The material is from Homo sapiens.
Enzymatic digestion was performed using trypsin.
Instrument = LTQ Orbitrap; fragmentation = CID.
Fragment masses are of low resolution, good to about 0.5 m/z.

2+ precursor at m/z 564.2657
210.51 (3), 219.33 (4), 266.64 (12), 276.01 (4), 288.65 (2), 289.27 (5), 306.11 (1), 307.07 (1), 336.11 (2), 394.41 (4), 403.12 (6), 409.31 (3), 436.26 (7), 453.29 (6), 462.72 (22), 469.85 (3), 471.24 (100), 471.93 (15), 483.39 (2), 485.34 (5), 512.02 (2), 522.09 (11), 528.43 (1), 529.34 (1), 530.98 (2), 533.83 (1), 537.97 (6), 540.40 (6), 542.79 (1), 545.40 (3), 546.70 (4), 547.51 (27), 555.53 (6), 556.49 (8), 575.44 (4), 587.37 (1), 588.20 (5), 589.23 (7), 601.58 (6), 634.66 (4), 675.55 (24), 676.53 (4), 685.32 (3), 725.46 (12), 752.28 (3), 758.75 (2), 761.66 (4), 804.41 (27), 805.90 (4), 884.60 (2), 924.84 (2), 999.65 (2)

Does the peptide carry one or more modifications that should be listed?
No modification to report.

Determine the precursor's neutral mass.
It is 1126.517 Da, since (m/z − 1.00728) × 2 gives that value.

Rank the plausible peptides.
SVHESGQNNR - almost certain, 99%

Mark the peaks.
- 289.27: y2
- 675.55: y6
- 804.41: y7
- 471.24: y8^2+
- 453.29: b4
- 540.40: b5
- 725.46: b7
- 555.53: precursor-H2O^2+
- 676.53: y6 M+1